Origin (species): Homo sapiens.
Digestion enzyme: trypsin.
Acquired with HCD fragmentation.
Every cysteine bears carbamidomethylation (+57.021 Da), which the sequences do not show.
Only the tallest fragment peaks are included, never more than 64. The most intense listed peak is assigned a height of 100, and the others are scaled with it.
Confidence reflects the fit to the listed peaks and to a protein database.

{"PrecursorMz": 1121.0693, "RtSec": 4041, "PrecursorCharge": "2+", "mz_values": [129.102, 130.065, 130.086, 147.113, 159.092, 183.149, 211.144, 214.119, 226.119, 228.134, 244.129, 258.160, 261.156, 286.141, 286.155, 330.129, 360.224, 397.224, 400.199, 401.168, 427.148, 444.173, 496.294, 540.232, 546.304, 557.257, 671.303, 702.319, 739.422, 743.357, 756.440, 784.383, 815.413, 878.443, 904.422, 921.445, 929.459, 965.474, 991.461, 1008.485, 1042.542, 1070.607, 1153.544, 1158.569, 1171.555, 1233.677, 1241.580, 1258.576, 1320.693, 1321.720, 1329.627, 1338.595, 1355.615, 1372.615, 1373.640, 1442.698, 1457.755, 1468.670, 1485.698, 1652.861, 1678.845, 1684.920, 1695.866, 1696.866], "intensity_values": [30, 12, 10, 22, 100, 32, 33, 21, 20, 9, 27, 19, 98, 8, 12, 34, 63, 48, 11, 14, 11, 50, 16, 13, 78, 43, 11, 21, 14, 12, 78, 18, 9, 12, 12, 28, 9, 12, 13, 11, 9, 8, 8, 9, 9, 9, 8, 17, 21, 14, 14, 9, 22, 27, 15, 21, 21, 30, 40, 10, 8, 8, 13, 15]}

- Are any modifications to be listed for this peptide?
  Yes, list carbamylation on the N-terminus.

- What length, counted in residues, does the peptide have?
  The peptide has 19 residues.

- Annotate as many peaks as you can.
  147.113 y1 +K
261.156 y2 +N
360.224 y3 +V
546.304 y4 +W
756.440 y6 +PI
1070.607 y9 +SNL
1320.693 y11 +SY
1457.755 y12 +H
214.119 b2 +(+43.01)-AV
444.173 b4 +DD
557.257 b5 +L
671.303 b6 +N
784.383 b7 +L
921.445 b8 +H
1008.485 b9 +S
1258.576 b11 +YS
1372.615 b12 +N
1485.698 b13 +L
743.357 b13²⁺
129.102 y1-H2O
130.086 y1-NH3
244.129 y2-NH3
739.422 y6-NH3
904.422 b8-NH3
1468.670 b13-NH3
183.149 internal LP-CO
211.144 internal LP
228.134 internal LN
258.160 internal WV-CO
286.155 internal WV
330.129 internal VDD
397.224 internal PIW
400.199 internal WVN
496.294 internal PIWV
159.092 imm W

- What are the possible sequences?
  (+43.01)-AVDDLNLHSYSNLPIWVNK
How sure: 99%
Lower-ranked matches: none